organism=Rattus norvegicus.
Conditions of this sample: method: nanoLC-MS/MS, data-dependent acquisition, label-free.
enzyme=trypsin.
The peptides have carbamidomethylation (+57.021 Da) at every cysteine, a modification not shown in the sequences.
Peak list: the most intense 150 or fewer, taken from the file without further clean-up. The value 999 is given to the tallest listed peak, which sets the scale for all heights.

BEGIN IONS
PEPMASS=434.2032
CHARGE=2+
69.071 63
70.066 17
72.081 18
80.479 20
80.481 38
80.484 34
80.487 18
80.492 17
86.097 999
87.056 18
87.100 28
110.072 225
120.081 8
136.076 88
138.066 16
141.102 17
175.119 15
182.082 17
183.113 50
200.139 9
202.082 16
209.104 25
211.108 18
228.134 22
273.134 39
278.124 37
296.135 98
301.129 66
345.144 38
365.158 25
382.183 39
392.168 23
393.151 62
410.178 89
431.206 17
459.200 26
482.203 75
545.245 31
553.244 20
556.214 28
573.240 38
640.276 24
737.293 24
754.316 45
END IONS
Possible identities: {"INSAHYY": 0.95}
Monoisotopic mass: 866.3923 Da; Precursor error: -0.5 ppm; Cleavages seen: 6 of 6; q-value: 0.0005; Observed mass: 866.392 Da; Termini: one end was not made by the enzyme; Stretches of unproven order: none
Fragment assignments:
182.082	y1 +Y
345.144	y2 +Y
482.203	y3 +H
553.244	y4 +A
640.276	y5 +S
754.316	y6 +N
228.134	b2 +IN
737.293	y6-NH3
211.108	b2-NH3
200.139	a2
202.082	internal-NS
209.104	internal-AH
273.134	internal-HY-CO
278.124	internal-SAH-H2O
296.135	internal-SAH
301.129	internal-HY
410.178	internal-NSAH
459.200	internal-SAHY
86.097	immonium L/I
87.056	immonium N
110.072	immonium H
136.076	immonium Y
87.100	immonium L/I isotope